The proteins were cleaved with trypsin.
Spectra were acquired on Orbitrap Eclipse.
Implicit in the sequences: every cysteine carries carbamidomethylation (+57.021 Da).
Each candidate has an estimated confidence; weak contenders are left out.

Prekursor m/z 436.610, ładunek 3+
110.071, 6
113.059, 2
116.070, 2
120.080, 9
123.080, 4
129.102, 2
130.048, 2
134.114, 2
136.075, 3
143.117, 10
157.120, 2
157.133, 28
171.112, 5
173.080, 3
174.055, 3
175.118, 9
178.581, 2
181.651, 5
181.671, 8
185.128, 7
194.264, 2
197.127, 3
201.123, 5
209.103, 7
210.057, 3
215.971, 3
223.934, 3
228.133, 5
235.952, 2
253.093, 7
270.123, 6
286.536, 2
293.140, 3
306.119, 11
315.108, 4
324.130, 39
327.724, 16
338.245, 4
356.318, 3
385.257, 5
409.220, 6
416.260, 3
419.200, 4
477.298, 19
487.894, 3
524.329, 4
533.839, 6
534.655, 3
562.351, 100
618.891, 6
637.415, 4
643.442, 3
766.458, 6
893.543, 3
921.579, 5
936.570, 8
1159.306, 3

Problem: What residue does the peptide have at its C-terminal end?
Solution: Arginine, R.

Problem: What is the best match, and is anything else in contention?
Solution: ALGLGLEIRPLR
Probability correct: 0.99

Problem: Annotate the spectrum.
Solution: 175.118 y1, 385.257 y3, 327.724 y5(2+), 477.298 y8(2+), 533.839 y9(2+), 562.351 y10(2+), 618.891 y11(2+), 185.128 b2, 524.329 y4-NH3, 637.415 y5-NH3, 766.458 y6-NH3, 936.570 y8-NH3, 157.133 a2, 143.117 internal LG-CO, 171.112 internal LG, 228.133 internal GLG

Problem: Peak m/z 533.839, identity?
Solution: m/z 533.839 = y9(2+); the last 9 residues (LGLEIRPLR), charge 2+.

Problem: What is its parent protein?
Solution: Porphobilinogen deaminase (hemC, P9WMP3), residues 130 to 141.